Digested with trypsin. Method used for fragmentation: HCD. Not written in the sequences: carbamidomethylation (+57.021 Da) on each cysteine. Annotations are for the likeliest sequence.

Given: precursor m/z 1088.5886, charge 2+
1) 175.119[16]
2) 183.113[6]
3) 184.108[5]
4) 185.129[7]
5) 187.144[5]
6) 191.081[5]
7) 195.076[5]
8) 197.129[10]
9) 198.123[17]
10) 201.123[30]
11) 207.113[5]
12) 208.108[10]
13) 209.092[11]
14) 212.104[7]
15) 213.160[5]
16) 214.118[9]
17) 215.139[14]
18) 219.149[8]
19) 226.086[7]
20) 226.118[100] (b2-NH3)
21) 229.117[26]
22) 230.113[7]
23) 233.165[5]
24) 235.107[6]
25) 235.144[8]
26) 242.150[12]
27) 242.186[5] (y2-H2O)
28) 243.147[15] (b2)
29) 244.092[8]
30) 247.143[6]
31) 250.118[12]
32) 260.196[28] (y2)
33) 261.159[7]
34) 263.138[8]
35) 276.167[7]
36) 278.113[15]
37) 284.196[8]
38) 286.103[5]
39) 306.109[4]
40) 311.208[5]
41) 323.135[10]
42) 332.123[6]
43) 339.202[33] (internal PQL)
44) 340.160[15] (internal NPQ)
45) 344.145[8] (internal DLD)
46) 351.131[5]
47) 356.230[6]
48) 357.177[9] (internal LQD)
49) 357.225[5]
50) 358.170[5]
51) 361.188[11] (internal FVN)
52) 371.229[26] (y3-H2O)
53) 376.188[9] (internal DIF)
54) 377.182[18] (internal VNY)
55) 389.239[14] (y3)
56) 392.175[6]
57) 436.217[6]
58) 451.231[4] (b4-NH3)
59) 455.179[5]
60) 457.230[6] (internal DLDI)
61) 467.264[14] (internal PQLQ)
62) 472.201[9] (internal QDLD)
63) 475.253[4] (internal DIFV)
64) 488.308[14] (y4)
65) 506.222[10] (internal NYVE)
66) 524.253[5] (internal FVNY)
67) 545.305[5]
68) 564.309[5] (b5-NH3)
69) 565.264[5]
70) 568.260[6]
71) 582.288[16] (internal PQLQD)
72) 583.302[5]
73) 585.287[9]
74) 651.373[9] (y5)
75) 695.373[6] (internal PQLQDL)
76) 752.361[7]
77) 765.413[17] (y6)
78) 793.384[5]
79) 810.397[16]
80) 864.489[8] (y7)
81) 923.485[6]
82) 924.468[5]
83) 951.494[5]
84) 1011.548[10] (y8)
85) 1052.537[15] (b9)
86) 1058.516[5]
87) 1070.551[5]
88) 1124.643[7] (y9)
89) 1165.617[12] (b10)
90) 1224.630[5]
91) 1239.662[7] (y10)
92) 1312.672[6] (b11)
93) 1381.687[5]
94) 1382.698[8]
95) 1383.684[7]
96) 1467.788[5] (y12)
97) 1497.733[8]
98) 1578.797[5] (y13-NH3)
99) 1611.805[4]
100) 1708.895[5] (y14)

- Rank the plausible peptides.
  KNPQLQDLDIFVNYVEIK (99%)

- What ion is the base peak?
  Ion: b2-NH3. m/z: 226.118. Corresponds to the first 2 residues (KN), charge 1+ after loss of ammonia.